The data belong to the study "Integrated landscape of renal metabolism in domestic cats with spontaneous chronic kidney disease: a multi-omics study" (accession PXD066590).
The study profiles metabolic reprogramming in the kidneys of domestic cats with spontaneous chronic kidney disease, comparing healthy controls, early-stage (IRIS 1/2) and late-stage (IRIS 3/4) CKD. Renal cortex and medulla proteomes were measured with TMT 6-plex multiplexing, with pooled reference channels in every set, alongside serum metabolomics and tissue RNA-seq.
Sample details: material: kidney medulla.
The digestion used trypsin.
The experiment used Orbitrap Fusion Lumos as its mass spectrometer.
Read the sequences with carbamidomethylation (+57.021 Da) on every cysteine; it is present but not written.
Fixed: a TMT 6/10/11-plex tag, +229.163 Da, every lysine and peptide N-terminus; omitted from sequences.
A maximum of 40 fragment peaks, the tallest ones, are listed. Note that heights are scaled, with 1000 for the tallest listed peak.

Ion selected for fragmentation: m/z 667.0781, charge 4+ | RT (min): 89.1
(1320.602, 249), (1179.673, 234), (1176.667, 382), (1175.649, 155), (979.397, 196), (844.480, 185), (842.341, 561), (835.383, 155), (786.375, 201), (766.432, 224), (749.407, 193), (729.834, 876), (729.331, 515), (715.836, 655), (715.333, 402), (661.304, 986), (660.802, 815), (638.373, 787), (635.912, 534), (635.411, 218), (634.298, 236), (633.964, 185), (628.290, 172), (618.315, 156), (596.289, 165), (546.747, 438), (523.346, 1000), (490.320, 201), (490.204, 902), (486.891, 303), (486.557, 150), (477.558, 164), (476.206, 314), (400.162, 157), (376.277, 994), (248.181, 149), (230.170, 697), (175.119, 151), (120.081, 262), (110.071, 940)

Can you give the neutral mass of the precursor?
In daltons, 2664.283, from (m/z − 1.00728) × 4.

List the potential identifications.
YCCEHLLDHITNNQDFK (99%)

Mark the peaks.
376.277,y1
523.346,y2
638.373,y3
766.432,y4
842.341,b4
979.397,b5
490.204,b5++
546.747,b6++
1320.602,b8
660.802,b8++
729.331,b9++
486.557,b9+++
633.964,b13+++
749.407,y4-NH3
110.071,imm H
120.081,imm F
230.170,intact tag
634.298,b13+++ isotope
661.304,b8++ isotope
729.834,b9++ isotope

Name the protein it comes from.
protein-serine/threonine phosphatase (RAB21, A0ABI7ZDG1), residues 204 to 220.

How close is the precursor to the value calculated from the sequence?
Since the calculated m/z is 667.0780, the error works out to +0.1 ppm.

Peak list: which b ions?
b4, b5, b6, b8, b9 and b13.

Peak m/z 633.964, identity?
m/z 633.964 is assigned as b13+++, that is, the first 13 residues (YCCEHLLDHITNN), charge 3+.